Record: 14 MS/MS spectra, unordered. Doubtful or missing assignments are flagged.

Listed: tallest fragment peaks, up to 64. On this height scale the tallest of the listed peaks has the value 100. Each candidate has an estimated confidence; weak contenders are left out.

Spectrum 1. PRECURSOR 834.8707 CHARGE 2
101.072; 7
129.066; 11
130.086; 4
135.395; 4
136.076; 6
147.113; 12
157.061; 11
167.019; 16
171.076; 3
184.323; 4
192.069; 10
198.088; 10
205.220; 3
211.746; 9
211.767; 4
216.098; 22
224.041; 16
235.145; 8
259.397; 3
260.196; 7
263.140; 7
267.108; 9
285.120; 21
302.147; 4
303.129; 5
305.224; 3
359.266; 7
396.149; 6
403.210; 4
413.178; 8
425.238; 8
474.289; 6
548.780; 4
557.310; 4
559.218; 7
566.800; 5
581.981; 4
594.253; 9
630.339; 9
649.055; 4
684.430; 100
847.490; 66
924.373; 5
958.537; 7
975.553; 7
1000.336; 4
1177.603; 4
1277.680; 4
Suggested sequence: no reliable match

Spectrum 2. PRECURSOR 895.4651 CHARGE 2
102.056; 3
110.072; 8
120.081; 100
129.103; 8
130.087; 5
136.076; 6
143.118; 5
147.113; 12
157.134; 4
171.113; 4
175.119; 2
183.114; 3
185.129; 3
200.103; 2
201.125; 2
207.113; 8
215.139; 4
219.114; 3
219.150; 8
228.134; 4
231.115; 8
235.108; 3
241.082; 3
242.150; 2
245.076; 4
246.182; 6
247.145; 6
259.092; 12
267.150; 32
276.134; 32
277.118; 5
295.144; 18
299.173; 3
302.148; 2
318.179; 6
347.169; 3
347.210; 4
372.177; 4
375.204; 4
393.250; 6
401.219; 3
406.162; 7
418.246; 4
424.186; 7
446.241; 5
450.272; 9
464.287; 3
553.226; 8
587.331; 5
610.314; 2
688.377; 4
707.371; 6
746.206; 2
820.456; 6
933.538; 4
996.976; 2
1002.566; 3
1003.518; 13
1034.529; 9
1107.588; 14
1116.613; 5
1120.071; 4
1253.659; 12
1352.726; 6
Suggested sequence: unknown

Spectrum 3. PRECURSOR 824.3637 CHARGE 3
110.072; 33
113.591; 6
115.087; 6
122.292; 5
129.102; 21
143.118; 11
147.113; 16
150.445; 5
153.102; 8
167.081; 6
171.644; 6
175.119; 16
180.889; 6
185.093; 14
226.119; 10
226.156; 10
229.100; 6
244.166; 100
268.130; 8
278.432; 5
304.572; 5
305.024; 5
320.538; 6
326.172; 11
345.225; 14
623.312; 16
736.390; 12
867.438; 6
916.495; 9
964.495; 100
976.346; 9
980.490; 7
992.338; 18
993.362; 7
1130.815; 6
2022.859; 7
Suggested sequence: no reliable match

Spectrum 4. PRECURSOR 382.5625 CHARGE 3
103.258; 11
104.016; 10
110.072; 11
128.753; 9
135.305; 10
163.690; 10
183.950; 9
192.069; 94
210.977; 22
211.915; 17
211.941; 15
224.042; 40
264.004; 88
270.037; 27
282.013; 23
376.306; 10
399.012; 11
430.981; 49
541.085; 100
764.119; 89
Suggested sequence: unidentified

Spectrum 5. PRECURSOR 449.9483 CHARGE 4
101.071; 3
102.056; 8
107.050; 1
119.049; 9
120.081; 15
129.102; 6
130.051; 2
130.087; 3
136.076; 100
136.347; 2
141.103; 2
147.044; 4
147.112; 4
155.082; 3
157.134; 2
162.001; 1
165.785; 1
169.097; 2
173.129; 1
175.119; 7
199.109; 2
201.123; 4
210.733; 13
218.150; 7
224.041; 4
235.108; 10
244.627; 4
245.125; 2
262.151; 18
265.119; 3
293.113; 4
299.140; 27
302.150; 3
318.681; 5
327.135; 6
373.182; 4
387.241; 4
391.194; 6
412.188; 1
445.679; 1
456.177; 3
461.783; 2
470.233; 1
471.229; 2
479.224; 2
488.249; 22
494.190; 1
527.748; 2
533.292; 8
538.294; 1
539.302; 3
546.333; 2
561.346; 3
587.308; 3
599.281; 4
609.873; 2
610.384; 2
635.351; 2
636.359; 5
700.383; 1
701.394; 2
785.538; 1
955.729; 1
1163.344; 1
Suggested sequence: not identified

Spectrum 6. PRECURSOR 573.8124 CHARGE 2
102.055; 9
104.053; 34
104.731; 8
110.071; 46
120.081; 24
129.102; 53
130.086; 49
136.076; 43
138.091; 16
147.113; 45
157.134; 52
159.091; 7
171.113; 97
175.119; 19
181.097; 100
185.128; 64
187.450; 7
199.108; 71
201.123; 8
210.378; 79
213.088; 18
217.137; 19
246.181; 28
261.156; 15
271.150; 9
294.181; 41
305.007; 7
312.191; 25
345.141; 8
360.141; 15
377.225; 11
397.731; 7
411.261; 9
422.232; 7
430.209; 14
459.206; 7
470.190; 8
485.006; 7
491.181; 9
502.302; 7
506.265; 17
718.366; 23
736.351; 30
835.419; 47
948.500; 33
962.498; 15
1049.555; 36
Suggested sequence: LAMLTDQINK (fairly high, 85%)
Calculated mass: 1145.6114 Da
Matched intensity: 28%
Bonds covered: 5 of 9
Fragment matches: 185.128 (b2) | 129.102 (y1-18) | 157.134 (a2) | 130.086 (y1-17) | 147.113 (y1) | 104.053 (imm(M)) | 718.366 (y6) | 261.156 (y2) | 962.498 (y8) | 345.141 (int. TDQ) | 502.302 (y4)

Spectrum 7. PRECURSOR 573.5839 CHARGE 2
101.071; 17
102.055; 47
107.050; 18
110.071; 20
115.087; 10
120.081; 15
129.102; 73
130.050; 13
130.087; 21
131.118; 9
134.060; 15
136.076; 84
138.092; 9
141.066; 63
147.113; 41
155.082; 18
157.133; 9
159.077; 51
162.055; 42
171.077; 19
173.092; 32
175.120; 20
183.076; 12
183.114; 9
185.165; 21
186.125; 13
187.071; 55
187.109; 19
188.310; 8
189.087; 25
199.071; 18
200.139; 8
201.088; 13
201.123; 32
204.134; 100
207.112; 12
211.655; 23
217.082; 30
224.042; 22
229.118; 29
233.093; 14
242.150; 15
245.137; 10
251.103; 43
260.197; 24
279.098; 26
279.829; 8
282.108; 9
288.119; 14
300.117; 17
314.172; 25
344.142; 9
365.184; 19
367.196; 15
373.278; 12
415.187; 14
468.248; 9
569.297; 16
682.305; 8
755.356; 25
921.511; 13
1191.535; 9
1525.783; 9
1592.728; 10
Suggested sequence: not identified

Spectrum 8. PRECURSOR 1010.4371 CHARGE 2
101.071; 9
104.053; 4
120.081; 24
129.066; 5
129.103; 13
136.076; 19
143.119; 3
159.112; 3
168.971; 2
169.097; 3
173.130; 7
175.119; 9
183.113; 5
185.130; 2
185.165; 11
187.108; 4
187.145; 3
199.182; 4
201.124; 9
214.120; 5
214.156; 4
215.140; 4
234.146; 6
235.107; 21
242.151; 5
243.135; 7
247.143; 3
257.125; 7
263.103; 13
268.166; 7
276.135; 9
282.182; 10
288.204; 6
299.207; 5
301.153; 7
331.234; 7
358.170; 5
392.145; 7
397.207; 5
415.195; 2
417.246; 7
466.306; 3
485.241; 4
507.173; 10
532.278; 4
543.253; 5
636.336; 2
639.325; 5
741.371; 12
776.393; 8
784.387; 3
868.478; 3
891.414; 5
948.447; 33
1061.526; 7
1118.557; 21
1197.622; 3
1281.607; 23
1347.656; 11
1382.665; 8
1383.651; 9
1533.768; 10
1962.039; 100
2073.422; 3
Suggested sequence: DFEDMTYGLGDLMDELR (high, 99%)
Calculated mass: 2018.8601 Da
Matched intensity: 38%
Bonds covered: 13 of 16
Fragment matches: 948.447 (y8) | 120.081 (imm(F)) | 1281.607 (y11) | 1118.557 (y10) | 235.107 (a2) | 136.076 (imm(Y)) | 263.103 (b2) | 507.173 (b4) | 175.119 (y1) | 776.393 (y6) | 1382.665 (y12) | 1061.526 (y9) | 417.246 (y3) | 392.145 (b3) | 288.204 (y2) | 532.278 (y4) | 104.053 (imm(M))

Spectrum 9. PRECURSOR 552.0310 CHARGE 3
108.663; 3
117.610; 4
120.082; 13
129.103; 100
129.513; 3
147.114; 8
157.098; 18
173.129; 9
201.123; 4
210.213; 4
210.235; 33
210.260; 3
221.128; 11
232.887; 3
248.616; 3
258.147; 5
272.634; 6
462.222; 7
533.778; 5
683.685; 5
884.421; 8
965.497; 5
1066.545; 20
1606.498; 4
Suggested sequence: unknown

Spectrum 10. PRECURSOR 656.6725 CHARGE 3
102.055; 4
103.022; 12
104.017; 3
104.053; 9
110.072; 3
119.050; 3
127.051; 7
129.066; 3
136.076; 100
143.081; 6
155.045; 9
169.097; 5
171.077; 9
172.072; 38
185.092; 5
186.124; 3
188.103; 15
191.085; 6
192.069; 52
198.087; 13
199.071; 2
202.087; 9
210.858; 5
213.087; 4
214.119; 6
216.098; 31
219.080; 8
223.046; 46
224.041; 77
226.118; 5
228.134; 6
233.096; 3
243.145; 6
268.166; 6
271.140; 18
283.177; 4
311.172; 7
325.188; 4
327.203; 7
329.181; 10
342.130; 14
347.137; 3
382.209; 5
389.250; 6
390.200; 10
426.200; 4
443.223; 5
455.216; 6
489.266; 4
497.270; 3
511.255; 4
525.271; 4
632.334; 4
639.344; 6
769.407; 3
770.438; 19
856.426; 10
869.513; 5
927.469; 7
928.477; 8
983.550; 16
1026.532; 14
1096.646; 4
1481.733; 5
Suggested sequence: no peptide assigned

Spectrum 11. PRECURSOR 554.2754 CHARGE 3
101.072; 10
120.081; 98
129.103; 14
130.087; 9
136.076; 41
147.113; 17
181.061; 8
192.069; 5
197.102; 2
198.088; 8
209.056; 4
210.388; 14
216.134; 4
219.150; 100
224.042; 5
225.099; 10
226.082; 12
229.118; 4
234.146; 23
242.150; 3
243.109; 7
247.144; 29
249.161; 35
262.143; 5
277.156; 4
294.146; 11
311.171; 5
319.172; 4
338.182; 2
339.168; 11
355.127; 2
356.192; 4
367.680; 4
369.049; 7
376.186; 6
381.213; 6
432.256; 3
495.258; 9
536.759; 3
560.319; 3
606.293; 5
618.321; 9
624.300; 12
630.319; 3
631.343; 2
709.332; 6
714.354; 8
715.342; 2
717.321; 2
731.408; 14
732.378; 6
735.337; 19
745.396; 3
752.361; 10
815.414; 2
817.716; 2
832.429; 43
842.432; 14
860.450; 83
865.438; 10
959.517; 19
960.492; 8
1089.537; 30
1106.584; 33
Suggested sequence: no confident match

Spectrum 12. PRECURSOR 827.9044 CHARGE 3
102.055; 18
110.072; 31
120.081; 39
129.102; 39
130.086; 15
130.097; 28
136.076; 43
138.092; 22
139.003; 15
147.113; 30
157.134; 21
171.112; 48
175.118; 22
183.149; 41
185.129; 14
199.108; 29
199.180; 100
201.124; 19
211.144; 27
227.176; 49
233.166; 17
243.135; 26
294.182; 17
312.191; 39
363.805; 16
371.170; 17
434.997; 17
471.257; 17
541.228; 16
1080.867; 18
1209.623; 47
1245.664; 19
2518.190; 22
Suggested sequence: none found

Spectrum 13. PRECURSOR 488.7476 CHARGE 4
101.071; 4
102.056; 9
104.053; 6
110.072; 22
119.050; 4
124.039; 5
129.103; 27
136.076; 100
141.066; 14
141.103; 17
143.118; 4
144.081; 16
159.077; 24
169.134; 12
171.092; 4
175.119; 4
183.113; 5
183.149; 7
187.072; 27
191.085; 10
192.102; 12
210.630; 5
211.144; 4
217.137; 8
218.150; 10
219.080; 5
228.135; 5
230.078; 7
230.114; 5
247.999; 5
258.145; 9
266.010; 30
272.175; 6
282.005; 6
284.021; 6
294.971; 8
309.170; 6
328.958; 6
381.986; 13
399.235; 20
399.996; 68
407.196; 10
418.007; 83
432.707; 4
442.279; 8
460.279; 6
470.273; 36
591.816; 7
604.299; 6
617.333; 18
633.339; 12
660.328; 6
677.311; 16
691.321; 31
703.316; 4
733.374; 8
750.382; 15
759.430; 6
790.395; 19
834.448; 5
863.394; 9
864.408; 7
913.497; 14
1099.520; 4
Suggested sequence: RLEAYAEEHHVPIMEK (fairly high, 90%)
Calculated mass: 1950.9622 Da
Matched intensity: 33%
Bonds covered: 6 of 15
Fragment matches: 136.076 (imm(Y)) | 470.273 (b4) | 129.103 (y1-18) | 110.072 (imm(H)) | 399.235 (b3) | 617.333 (y5) | 633.339 (b5) | 407.196 (y3) | 102.056 (imm(E)) | 258.145 (y2-18) | 442.279 (a4) | 309.170 (y5^2) | 104.053 (imm(M)) | 660.328 (y11^2) | 1099.520 (b9)

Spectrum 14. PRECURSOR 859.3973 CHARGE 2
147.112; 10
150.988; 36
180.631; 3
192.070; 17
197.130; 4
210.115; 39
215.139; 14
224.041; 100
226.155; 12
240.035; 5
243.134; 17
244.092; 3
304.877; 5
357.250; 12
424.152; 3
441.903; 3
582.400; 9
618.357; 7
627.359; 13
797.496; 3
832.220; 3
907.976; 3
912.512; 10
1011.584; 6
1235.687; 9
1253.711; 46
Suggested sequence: no confident match

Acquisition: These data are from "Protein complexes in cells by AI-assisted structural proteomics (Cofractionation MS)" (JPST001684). Derived from Bacillus subtilis subsp. subtilis str. 168. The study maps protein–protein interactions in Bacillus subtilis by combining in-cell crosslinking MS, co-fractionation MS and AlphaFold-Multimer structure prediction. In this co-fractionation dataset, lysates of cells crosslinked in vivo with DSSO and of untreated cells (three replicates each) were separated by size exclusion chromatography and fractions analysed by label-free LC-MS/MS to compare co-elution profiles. Digestion was done with trypsin. Instrument for these spectra: Q Exactive.